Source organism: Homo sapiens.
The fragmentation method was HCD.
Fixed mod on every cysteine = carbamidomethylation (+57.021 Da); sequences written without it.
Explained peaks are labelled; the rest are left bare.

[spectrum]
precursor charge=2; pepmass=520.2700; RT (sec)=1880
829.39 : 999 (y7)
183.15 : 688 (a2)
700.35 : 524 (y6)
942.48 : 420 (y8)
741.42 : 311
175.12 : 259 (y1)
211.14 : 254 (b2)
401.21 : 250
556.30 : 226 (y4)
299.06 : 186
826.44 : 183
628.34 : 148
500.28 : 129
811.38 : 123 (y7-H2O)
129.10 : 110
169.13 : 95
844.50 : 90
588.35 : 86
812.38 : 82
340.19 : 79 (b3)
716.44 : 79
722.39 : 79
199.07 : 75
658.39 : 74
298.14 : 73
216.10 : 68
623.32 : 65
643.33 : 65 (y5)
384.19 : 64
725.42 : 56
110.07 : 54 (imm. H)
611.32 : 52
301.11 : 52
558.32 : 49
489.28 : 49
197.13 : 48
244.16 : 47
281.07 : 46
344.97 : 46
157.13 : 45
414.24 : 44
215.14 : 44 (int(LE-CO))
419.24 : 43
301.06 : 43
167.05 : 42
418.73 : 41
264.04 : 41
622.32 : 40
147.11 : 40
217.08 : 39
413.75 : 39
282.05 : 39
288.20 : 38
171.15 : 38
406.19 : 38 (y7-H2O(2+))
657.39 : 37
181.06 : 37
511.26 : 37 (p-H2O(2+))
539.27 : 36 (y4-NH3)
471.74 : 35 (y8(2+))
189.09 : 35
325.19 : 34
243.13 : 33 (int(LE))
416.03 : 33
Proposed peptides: {"PLEGSPFHR": "99%"}
Modifications: none | Molecular formula: C47H70N14O13 | Calculated mass: 1038.5247 Da | Backbone bonds with an ion: 6 of 8 | Organism: Homo sapiens | Observed mass: 1038.525 Da